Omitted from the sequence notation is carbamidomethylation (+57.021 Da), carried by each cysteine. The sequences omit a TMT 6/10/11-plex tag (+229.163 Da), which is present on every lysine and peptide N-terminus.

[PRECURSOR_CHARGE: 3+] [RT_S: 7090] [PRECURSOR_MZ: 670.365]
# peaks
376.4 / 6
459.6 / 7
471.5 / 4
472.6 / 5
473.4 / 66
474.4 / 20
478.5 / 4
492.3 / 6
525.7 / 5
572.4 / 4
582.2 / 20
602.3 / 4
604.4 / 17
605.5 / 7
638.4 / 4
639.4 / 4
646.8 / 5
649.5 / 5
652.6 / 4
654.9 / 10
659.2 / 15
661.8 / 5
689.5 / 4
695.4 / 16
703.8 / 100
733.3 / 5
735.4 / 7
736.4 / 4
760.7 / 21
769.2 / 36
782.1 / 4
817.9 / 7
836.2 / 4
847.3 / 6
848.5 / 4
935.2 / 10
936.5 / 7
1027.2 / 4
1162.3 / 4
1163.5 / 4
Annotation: {"376.4": "y1", "473.4": "y2", "604.4": "y3", "733.3": "y4", "572.4": "b3", "735.4": "b4", "935.2": "b6", "582.2": "b8(2+)", "703.8": "b10(2+)", "769.2": "y11(2+) or b11(2+)", "474.4": "y2+i", "605.5": "y3+i", "736.4": "b4+i"}
Best hit: DQVYTVNLNEMPK
Match probability: 99%
Molecular formula: C83[13C]8H147N19[15N]2O27S | Calculated monoisotopic mass: 2008.0705 Da | Explained intensity: 64% | From protein: Semaphorin-6D (SEMA6D, Q8NFY4) | Organism: Homo sapiens | Residues the ladder does not order: D1-V3, T5-V6, N7-L8

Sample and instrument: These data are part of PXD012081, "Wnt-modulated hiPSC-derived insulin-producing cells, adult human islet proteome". This one is from Homo sapiens. The sample: run type: fraction series; material: hiPSC-derived pancreatic endocrine cells and adult pancreatic islets (mixed in TMT pool); extract: basic pH reversed-phase peptide fraction. Proteolysis was carried out with trypsin. Instrument and fragmentation method: Orbitrap Fusion, CID. Fragments were measured at unit resolution, so match them within 0.5 m/z.